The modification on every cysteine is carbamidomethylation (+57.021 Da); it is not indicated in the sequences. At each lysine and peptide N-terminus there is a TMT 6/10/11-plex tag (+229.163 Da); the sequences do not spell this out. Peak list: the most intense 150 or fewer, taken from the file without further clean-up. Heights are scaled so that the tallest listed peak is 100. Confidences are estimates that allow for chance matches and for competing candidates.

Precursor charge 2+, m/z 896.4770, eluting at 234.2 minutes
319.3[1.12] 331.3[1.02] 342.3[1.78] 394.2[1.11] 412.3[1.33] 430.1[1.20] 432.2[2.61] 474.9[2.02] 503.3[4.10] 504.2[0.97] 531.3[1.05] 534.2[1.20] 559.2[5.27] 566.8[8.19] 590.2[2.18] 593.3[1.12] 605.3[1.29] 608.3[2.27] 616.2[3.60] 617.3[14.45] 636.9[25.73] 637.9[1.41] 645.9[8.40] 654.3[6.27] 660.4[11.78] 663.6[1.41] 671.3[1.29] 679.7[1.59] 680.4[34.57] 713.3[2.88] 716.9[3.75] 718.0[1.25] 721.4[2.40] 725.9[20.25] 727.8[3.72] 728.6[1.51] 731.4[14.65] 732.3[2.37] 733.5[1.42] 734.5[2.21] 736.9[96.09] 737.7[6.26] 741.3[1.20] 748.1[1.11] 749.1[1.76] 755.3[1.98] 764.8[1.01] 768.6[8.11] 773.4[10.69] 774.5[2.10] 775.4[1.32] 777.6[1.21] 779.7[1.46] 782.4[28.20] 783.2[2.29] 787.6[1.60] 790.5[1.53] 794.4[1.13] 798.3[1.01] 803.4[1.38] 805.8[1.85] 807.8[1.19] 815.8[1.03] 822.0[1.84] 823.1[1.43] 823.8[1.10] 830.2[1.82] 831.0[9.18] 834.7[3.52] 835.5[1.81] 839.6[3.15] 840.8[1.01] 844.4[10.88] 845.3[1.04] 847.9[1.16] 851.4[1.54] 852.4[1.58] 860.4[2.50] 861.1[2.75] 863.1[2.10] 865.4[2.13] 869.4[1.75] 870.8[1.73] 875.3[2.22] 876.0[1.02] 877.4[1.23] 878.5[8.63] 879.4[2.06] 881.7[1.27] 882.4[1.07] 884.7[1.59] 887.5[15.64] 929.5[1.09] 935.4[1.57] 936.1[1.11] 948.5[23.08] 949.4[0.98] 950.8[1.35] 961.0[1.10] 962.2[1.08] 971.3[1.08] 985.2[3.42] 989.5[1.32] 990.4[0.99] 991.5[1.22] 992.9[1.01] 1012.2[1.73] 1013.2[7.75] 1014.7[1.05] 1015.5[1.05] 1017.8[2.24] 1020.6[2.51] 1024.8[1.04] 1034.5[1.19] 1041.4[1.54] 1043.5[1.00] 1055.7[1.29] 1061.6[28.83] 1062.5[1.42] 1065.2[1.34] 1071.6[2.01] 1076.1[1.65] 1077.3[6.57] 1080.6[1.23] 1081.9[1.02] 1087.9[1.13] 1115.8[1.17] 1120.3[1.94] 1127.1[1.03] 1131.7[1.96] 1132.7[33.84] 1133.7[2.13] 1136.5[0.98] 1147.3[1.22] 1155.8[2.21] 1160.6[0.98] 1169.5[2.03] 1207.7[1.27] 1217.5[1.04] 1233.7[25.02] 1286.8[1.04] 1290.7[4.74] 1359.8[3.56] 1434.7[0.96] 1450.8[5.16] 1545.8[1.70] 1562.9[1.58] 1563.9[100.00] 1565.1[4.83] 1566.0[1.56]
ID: EAYQNILATGCIPL (high, 99%)
PTMs: only the fixed ones; Chemical formula: C77[13C]4H131N18[15N]O24S; Theoretical neutral mass: 1790.9440 Da; Precursor mass error: -2.5 ppm; From protein: Guanidino acid hydrolase, mitochondrial (Agmat, Q0D2L3); Peptide ends: one end was not made by the enzyme; Order not fixed by the main ion series: E1-Q4, N5-I6, P13-L14
Identified fragments: y5 (559.2); y6 +T (660.4); y7 +A (731.4); y8 +L (844.4); y10 +NI (1071.6); b4 (721.4); b6 +NI (948.5); b7 +L (1061.6); b8 +A (1132.7); b9 +T (1233.7); b10 +G (1290.7); b11 +C (1450.8); b12 +I (1563.9); y7-H2O (713.3); prec-H2O 2+ (887.5); y7 isotope (732.3); y8 isotope (845.3); b6 isotope (949.4); b7 isotope (1062.5); b8 isotope (1133.7)

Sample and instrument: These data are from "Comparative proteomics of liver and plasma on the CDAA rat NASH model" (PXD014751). The specimen is from Rattus norvegicus. Conditions of this sample: strain: Han Wistar (RjHan:WI); time: 12 weeks on diet; diet: CDAA and CSAA animals mixed in one TMT plex. The sample was digested using trypsin. Fragmentation was carried out by CID, with Orbitrap Fusion Lumos as the instrument. MS2 resolution: low (0.5 m/z tolerance).